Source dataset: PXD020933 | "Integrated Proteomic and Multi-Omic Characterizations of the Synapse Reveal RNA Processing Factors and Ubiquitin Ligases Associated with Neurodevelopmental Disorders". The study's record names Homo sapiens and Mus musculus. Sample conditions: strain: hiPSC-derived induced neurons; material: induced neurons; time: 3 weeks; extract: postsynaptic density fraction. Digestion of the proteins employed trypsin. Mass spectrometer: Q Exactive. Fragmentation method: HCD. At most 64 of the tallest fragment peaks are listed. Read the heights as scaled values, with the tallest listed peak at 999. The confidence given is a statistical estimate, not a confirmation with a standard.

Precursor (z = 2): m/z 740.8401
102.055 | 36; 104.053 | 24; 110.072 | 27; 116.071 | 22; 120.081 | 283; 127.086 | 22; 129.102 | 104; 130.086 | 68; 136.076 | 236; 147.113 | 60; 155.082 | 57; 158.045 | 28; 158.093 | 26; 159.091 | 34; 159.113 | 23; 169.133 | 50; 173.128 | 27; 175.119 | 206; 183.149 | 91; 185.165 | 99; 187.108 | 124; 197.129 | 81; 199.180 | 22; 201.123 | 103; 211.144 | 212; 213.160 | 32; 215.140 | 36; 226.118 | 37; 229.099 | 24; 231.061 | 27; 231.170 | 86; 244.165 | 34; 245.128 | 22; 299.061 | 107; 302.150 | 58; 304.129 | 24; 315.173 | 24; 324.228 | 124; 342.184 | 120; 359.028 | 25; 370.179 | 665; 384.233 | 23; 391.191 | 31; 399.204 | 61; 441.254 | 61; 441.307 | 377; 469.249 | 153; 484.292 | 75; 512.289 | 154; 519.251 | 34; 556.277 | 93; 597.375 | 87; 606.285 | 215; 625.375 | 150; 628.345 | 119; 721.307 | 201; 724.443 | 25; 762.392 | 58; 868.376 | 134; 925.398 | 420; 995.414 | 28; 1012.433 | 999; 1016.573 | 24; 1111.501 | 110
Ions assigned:
102.06  Imm-E
120.08  Imm-F
158.09  y1-NH3
159.11  int. VS-CO
175.12  y1
185.17  int. LV-CO
187.11  int. VS
213.16  int. LV
229.10  a2
342.18  a3
370.18  b3
391.19  y3
441.25  a4
469.25  b4
519.25  y4
556.28  b5
606.29  y5
721.31  y6
868.38  y7
925.40  y8
995.41  y9-NH3
1012.43  y9
1111.50  y10
Likeliest peptide: C[Pyro-carbamidomethyl]LLVSGFDSQSER, probability 70%